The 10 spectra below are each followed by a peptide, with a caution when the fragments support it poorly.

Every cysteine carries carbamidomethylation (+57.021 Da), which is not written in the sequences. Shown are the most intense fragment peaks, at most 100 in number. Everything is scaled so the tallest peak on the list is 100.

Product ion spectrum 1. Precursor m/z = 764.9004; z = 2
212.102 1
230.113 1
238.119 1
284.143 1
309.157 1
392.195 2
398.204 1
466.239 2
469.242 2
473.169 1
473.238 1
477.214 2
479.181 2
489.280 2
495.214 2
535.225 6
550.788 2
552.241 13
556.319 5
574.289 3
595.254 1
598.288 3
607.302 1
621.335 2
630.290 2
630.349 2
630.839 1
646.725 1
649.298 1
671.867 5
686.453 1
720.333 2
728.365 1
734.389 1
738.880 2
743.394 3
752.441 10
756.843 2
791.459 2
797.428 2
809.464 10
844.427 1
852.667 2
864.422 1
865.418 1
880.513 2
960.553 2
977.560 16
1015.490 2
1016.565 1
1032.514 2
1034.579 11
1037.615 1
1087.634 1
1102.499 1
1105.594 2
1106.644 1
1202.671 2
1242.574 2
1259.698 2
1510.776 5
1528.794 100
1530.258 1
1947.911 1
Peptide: GET(-h2o)GPAGPAGPVGPVGAR
Assignment confidence: probable
Matched intensity: 71%
Explained peaks: internal T(-h2o)GP at 238.119 | internal T(-h2o)GPA at 309.157 | b6-H2O at 477.214 | y11(2+) at 489.280 | b6 at 495.214 | b7 at 552.241 | y6 at 556.319 | y15(2+) at 630.349 | b8 at 649.298 | y16(2+) at 671.867 | b9 at 720.333 | y8 at 752.441 | y9 at 809.464 | y10 at 880.513 | y11 at 977.560 | y12 at 1034.579 | y13 at 1105.594 | y14 at 1202.671 | y15 at 1259.698 | p at 1528.794

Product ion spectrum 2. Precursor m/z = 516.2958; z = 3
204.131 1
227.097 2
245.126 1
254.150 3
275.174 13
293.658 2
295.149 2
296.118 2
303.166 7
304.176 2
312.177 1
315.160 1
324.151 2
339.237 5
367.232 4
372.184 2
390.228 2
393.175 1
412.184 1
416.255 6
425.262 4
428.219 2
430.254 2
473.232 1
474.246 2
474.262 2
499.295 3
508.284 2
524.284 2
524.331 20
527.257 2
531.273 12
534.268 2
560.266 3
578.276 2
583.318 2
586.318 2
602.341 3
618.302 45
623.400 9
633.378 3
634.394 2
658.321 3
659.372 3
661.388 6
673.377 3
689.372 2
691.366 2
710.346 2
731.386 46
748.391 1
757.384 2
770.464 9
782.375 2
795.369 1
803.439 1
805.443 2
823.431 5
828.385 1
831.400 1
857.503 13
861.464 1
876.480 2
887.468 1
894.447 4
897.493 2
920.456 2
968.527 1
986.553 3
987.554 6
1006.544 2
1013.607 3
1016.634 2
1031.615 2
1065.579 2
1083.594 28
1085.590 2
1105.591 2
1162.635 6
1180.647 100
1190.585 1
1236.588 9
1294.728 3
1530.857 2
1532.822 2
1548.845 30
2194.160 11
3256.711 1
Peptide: GPVLPPESFVVLHR
Assignment confidence: confident
Matched intensity: 40%
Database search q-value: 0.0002
Explained peaks: b3 at 254.150 | y2-NH3 at 295.149 | y2 at 312.177 | a4 at 339.237 | b4 at 367.232 | y3 at 425.262 | y4 at 524.331 | y5 at 623.400 | y6 at 770.464 | y7 at 857.503 | y8-H2O at 968.527 | y9-H2O at 1065.579 | y9 at 1083.594 | y10-H2O at 1162.635 | y10 at 1180.647

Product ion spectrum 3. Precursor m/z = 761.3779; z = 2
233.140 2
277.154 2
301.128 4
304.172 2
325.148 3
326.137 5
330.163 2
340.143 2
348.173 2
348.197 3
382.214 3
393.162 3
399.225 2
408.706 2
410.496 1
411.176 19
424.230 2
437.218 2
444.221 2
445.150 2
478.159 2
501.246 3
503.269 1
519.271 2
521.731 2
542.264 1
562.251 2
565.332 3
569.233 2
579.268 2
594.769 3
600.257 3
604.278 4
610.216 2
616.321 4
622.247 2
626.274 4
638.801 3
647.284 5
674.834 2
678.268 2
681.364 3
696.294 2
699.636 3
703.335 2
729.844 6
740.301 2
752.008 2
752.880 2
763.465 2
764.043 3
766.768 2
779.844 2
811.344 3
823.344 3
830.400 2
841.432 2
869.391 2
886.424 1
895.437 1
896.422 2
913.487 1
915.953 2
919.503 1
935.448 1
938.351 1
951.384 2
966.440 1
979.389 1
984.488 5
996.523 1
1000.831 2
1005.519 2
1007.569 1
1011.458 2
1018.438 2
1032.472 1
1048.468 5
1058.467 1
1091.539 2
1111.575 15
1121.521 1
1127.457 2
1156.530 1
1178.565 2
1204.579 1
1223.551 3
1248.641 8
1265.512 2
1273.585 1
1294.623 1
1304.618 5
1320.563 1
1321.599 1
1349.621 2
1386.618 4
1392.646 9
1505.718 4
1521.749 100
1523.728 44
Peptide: CLHPLANETFVAK with a sodium ion in place of a proton (+21.982 Da) (unlocalised)
Assignment confidence: probable
Explained peaks: b3 at 411.176 | y5 at 565.332 | b10-NH3(2+) at 594.769 | y12(2+) at 681.364 | p-NH3(2+) at 752.880 | y7 at 830.400 | y9-H2O at 996.523 | b9 at 1058.467 | y10 at 1111.575 | y11 at 1248.641 | b11 at 1304.618 | p at 1521.749

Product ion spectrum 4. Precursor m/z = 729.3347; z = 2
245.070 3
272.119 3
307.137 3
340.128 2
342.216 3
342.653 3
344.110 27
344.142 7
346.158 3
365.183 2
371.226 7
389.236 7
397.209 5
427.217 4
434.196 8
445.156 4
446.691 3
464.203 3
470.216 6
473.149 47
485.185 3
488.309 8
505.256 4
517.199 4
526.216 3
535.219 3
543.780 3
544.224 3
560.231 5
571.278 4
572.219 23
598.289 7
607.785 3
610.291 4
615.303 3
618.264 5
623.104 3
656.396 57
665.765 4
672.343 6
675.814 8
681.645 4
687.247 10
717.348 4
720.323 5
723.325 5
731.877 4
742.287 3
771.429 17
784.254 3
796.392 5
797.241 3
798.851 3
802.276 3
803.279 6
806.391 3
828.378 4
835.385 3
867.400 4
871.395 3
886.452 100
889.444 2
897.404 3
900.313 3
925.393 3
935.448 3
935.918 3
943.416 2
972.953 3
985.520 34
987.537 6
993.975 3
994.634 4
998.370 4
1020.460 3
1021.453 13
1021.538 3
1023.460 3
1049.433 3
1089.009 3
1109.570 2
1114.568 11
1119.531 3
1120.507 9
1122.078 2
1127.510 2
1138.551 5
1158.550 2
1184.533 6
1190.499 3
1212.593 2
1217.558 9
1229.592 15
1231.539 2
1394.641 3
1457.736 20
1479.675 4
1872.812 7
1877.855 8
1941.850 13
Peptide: (+26)-SDDEVDDPAVELK
Assignment confidence: probable
Matched intensity: 53%
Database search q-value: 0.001
Explained peaks: b3 at 344.110 | y3-H2O at 371.226 | y3 at 389.236 | internal PAVE at 397.209 | a4 at 445.156 | b4 at 473.149 | y4 at 488.309 | a5 at 544.224 | b5 at 572.219 | y11(2+) at 615.303 | y6 at 656.396 | b6 at 687.247 | p-H2O(2+) at 720.323 | y7 at 771.429 | b7-H2O at 784.254 | b7 at 802.276 | y8 at 886.452 | y9 at 985.520 | y10 at 1114.568 | y11 at 1229.592

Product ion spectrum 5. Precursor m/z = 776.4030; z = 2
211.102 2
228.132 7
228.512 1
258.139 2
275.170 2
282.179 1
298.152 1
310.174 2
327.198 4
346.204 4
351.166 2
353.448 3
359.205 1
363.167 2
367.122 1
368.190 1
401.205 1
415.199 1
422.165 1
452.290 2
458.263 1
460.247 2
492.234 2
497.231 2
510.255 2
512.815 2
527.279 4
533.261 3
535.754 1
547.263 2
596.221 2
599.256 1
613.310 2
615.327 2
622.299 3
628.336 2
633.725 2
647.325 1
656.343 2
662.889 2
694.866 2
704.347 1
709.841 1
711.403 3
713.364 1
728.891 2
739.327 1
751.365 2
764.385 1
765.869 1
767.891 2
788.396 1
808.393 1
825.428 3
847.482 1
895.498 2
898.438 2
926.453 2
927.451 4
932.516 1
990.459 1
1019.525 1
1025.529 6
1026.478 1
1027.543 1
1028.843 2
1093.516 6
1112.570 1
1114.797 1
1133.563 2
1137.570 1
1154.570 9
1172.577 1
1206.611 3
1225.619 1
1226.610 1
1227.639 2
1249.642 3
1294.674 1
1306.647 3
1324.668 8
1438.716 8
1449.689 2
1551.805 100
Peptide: LNVAEVTQSEIAQK with a sodium ion in place of a proton (+21.982 Da); the site is not settled
Assignment confidence: probable
Explained peaks: b2 at 228.132 | y2 at 275.170 | b3-NH3 at 310.174 | b3 at 327.198 | y3 at 346.204 | internal QSE(na) at 367.122 | internal AEVT at 401.205 | b5-NH3 at 510.255 | b5 at 527.279 | y11(2+) at 613.310 | p-NH3(2+) at 767.891 | y7-NH3 at 808.393 | y8 at 926.453 | y9 at 1025.529 | b10 at 1093.516 | y10 at 1154.570 | b11 at 1206.611 | y11 at 1225.619 | y12-H2O at 1306.647 | y12 at 1324.668 | y13 at 1438.716 | p at 1551.805

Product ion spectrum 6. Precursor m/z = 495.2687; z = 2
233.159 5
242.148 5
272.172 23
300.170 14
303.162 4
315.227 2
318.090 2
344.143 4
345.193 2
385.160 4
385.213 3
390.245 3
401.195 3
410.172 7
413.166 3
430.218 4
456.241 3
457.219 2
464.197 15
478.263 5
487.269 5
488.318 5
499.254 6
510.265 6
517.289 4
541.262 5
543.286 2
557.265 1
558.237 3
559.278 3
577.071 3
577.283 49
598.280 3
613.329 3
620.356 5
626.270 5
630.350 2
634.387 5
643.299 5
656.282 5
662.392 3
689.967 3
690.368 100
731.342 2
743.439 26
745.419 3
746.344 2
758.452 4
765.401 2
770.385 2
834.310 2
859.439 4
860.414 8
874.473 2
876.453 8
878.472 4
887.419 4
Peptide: LWLLDDSK
Assignment confidence: likely
Explained peaks: a2 at 272.172 | b2 at 300.170 | internal LDD at 344.143 | y7-NH3(2+) at 430.218 | y4 at 464.197 | y5-H2O at 559.278 | y5 at 577.283 | y6 at 690.368 | y7 at 876.453

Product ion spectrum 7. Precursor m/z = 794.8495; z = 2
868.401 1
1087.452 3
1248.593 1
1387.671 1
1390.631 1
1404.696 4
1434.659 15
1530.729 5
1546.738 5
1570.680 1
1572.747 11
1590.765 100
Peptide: ADTLTPEECQQFK plus a sodium ion in place of a proton (+21.982 Da), site not determined
Assignment confidence: possible
Explained peaks: y8 at 1087.452

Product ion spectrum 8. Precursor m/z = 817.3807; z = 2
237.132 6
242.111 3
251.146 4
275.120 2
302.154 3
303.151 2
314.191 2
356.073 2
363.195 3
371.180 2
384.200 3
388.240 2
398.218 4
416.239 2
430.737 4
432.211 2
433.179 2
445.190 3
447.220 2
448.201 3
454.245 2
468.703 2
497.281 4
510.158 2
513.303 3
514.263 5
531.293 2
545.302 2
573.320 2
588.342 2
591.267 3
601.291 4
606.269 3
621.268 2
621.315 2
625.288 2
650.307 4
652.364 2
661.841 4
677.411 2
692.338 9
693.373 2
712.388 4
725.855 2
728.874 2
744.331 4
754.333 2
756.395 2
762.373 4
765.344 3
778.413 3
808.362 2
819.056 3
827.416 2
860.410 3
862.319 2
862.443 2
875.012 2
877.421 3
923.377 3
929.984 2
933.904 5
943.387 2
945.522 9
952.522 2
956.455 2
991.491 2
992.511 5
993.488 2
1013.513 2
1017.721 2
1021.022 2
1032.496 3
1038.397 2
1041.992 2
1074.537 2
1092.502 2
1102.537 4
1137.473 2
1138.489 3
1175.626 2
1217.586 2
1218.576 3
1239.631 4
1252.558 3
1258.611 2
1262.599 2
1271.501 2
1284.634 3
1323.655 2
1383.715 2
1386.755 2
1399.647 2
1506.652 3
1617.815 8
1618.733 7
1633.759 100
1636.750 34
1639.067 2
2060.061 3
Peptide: HVFIVDDFESFEK with a sodium ion in place of a proton (+21.982 Da); the site is not settled
Assignment confidence: possible
Explained peaks: b2 at 237.132 | b3 at 384.200 | b4 at 497.281 | b6-H2O at 693.373 | b12(2+) at 744.331 | y6 at 808.362 | y7 at 923.377 | y8 at 1038.397 | b9 at 1102.537 | y9 at 1137.473 | p at 1633.759

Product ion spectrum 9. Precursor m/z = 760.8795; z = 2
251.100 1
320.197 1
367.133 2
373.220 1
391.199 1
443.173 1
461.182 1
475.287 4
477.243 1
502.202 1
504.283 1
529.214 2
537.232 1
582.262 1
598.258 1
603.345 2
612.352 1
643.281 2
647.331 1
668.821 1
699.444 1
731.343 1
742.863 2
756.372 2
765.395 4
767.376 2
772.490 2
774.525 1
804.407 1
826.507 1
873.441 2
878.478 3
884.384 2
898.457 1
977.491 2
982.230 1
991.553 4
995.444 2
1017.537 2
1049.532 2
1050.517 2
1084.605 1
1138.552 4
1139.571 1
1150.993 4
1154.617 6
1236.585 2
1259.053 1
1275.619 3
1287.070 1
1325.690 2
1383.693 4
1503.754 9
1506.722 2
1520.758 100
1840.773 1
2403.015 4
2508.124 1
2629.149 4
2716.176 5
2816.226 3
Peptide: HGGN(deam)YLLFNLSER
Assignment confidence: likely
Explained peaks: b4 at 367.133 | y3 at 391.199 | y4 at 504.283 | b6 at 643.281 | b7 at 756.372 | y6 at 765.395 | y7 at 878.478 | y8 at 991.553 | y9 at 1154.617 | y12 at 1383.693 | p at 1520.758

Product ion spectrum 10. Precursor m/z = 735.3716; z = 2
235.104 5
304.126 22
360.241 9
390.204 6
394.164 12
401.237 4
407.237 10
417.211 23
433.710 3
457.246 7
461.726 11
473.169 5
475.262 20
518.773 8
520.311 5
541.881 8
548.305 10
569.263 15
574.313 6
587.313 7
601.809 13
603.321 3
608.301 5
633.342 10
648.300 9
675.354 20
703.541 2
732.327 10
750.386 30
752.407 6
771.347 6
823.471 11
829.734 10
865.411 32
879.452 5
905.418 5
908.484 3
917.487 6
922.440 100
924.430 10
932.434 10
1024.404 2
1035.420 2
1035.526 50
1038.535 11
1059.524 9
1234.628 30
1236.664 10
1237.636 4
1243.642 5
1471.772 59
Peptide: SFSIIGDFQN(deam)GKR
Assignment confidence: probable
Matched intensity: 49%
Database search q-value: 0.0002
Explained peaks: b2 at 235.104 | b3-H2O at 304.126 | y3 at 360.241 | b4-H2O at 417.211 | y8(2+) at 461.726 | y4 at 475.262 | a5 at 520.311 | b5 at 548.305 | b6-H2O at 587.313 | y5 at 603.321 | y6 at 750.386 | y7 at 865.411 | y8-NH3 at 905.418 | y8 at 922.440 | y9 at 1035.526

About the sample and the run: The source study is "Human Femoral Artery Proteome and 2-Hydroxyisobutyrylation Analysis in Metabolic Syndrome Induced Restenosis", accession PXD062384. Sample source (organism): Homo sapiens. The digest was prepared with trypsin. Acquisition instrument: timsTOF Pro. Fragment peaks have been charge-reduced to 1+ wherever their charge could be determined.